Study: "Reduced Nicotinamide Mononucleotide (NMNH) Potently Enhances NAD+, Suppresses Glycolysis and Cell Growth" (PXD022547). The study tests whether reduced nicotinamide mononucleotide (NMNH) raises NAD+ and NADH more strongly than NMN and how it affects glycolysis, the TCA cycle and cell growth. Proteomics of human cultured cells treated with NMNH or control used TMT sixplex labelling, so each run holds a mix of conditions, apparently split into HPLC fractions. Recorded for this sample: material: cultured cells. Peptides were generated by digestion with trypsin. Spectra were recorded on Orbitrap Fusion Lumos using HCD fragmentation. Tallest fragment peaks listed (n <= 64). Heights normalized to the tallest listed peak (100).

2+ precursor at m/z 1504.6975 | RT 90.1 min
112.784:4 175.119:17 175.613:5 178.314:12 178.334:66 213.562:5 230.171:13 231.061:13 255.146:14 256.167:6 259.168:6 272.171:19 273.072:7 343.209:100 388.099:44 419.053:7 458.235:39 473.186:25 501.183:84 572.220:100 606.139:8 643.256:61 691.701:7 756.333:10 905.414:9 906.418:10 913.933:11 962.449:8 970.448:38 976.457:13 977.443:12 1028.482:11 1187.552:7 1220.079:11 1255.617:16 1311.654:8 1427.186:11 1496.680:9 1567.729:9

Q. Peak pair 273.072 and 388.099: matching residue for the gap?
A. The spacing of 115.027 matches aspartate (D), whose residue mass is 115.027.

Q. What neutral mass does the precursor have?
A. That works out to 3007.380 Da: (m/z − 1.00728) × 2.

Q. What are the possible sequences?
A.
1. [Acetyl]-DDDIAALVVDNGSGMC[Carbamidomethyl]K[TMT6plex]AGFAGDDAPR: secure

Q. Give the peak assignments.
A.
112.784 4 ?
175.119 17 y1
175.613 5 ?
178.314 12 ?
178.334 66 ?
213.562 5 ?
230.171 13 cleaved tag
231.061 13 int(DD)
255.146 14 y2-NH3
256.167 6 int(IAA)
259.168 6 ?
272.171 19 y2
273.072 7 b2
343.209 100 y3
388.099 44 b3
419.053 7 ?
458.235 39 y4
473.186 25 a4
501.183 84 b4
572.220 100 b5
606.139 8 ?
643.256 61 b6
691.701 7 ?
756.333 10 b7
905.414 9 y9
906.418 10 y9 isotope
913.933 11 ?
962.449 8 ?
970.448 38 y17 2+
976.457 13 y10
977.443 12 ?
1028.482 11 ?
1187.552 7 ?
1220.079 11 ?
1255.617 16 ?
1311.654 8 ?
1427.186 11 ?
1496.680 9 ?
1567.729 9 ?

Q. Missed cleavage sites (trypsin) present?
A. After K17; 1 in total.

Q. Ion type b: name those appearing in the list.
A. b2, b3, b4, b5, b6 and b7.

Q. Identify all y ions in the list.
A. y1, y2, y3, y4, y9, y10 and y17.